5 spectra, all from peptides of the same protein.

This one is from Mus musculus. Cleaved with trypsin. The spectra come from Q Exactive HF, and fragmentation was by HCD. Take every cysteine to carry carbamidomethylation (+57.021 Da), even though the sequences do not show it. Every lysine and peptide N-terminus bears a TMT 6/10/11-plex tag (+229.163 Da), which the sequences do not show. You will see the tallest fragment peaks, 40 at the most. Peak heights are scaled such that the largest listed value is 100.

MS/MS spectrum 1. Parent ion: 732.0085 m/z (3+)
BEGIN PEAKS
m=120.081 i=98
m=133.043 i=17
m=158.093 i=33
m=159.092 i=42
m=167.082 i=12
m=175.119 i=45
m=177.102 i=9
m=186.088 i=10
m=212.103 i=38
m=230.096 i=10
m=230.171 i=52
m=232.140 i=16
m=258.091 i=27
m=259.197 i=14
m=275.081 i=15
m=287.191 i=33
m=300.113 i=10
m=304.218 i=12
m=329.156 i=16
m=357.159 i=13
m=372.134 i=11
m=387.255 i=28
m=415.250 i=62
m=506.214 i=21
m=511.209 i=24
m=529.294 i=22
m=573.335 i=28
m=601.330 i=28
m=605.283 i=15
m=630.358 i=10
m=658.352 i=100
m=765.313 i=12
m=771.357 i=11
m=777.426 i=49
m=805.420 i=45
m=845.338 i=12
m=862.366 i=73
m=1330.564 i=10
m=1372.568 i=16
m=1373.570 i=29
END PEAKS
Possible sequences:
1. GQWGFPNCRPCVCNGR [very strong]
Ion assignments: [(658.35, "b4"), (120.08, "imm. F"), (862.37, "y7"), (415.25, "b2"), (230.17, "whole tag"), (777.43, "a5"), (175.12, "y1"), (805.42, "b5"), (159.09, "imm. W"), (212.10, "PN internal"), (287.19, "b1"), (158.09, "y1-NH3"), (601.33, "b3"), (573.34, "a3"), (387.26, "a2"), (258.09, "PC internal"), (506.21, "y4"), (133.04, "imm. C(cam)"), (1372.57, "y11-NH3"), (232.14, "y2"), (329.16, "y3-NH3"), (605.28, "y5"), (275.08, "NC internal"), (259.20, "a1"), (357.16, "PCV internal"), (845.34, "y7-NH3"), (765.31, "y6"), (372.13, "PNC internal"), (230.10, "PC-CO internal"), (630.36, "a4")]

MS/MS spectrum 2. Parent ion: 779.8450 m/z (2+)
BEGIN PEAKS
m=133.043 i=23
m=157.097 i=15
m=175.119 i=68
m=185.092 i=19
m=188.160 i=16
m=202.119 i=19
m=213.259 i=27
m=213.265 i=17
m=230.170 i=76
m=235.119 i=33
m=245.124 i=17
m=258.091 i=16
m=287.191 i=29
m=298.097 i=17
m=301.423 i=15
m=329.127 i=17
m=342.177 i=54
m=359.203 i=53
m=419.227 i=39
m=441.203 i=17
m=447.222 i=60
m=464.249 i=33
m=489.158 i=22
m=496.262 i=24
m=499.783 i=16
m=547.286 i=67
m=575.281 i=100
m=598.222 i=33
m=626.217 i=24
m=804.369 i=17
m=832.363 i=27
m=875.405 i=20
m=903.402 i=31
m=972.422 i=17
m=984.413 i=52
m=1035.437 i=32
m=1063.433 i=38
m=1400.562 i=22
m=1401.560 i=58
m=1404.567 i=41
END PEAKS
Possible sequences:
1. GCQPCACHPSR [very strong]
Ion assignments: [(575.28, "b3"), (230.17, "whole tag"), (175.12, "y1"), (547.29, "a3"), (447.22, "b2"), (342.18, "y3-NH3"), (359.20, "y3"), (984.41, "y8"), (419.23, "a2"), (1063.43, "b7"), (235.12, "HP internal"), (1035.44, "a7"), (903.40, "b6"), (287.19, "b1"), (832.36, "b5"), (496.26, "y4"), (626.22, "PCACH internal"), (133.04, "imm. C(cam)"), (489.16, "PCAC internal"), (875.41, "a6"), (185.09, "PS internal"), (804.37, "a5"), (298.10, "CH internal"), (245.12, "y2-NH3"), (329.13, "PCA internal"), (258.09, "PC internal"), (157.10, "PS-CO internal")]

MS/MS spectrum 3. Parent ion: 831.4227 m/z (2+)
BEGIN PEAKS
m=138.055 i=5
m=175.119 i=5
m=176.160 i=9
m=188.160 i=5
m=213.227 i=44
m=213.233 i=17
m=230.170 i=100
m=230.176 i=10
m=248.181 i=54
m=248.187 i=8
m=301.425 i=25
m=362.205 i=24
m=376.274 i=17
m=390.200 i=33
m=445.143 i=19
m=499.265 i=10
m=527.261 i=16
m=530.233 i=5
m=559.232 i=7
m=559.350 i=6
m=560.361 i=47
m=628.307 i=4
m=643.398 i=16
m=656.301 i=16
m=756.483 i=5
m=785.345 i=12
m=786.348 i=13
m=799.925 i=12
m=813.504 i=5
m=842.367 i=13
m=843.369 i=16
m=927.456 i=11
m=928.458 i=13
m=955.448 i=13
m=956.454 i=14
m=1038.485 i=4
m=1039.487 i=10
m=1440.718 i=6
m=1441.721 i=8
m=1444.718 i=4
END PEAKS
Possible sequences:
1. CHEEGLM[Oxidation]PSK [very strong]
Ion assignments: [(230.17, "whole tag"), (560.36, "y3"), (390.20, "b1"), (362.21, "a1"), (376.27, "y1"), (656.30, "b3"), (527.26, "b2"), (643.40, "y4-CH4SO"), (956.45, "b6 iso1"), (842.37, "b5"), (928.46, "a6 iso1"), (955.45, "b6"), (785.35, "b4"), (927.46, "a6"), (499.27, "a2"), (813.50, "y6-CH4SO"), (756.48, "y5-CH4SO"), (1038.49, "b7-CH4SO"), (628.31, "a3")]

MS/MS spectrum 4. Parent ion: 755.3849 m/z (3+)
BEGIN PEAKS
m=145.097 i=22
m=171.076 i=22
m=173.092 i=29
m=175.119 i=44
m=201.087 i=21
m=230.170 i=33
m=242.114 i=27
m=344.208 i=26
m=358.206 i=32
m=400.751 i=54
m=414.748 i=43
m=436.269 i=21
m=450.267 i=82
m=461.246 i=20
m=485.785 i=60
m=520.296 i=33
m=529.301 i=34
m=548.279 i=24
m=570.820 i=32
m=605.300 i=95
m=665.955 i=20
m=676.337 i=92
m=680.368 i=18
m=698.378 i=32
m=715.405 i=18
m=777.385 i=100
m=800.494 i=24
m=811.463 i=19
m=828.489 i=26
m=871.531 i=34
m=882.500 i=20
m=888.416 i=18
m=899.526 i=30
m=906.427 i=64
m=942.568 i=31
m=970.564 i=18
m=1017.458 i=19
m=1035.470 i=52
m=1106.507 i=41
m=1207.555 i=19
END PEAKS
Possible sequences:
1. RAGNSLAASTAEETAGSAQSR [very strong]
Ion assignments: [(777.39, "y8"), (605.30, "y6"), (676.34, "y7"), (450.27, "b7^2+"), (906.43, "y9"), (485.79, "b8^2+"), (1035.47, "y10"), (175.12, "y1"), (414.75, "b6^2+"), (1106.51, "y11"), (871.53, "a7"), (529.30, "b9^2+"), (230.17, "whole tag"), (520.30, "b9-H2O^2+"), (698.38, "b5-NH3"), (570.82, "b10-H2O^2+"), (358.21, "b5^2+"), (942.57, "a8"), (899.53, "b7"), (173.09, "TA internal"), (828.49, "b6"), (800.49, "a6"), (548.28, "y5"), (145.10, "TA-CO internal"), (201.09, "AE internal"), (461.25, "y4"), (882.50, "b7-NH3"), (1207.56, "y12"), (811.46, "b6-NH3"), (1017.46, "y10-H2O"), (715.41, "b5"), (888.42, "y9-H2O"), (970.56, "b8")]

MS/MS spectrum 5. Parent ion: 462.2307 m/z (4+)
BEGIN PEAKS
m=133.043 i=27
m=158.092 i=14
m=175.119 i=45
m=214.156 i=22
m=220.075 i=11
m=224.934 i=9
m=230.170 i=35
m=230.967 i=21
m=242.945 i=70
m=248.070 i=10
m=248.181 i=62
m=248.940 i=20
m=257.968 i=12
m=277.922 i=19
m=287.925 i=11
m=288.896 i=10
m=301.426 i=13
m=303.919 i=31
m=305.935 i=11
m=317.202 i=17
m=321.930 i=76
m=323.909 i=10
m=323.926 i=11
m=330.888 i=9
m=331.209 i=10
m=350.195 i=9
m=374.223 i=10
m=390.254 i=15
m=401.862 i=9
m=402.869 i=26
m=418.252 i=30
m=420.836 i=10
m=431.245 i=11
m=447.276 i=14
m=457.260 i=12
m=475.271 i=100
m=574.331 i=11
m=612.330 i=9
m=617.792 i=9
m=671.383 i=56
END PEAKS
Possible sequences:
1. STGHCSCRPGVSGVR [very strong]
Ion assignments: [(475.27, "b3"), (671.38, "y7"), (175.12, "y1"), (230.17, "whole tag"), (418.25, "b2"), (133.04, "imm. C(cam)"), (317.20, "b1"), (390.25, "a2"), (158.09, "y1-NH3"), (447.28, "a3"), (457.26, "b3-H2O"), (574.33, "y6"), (331.21, "y3"), (612.33, "b4"), (617.79, "y11^2+")]

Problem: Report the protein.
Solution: Laminin subunit beta-2 (Lamb2, Q61292).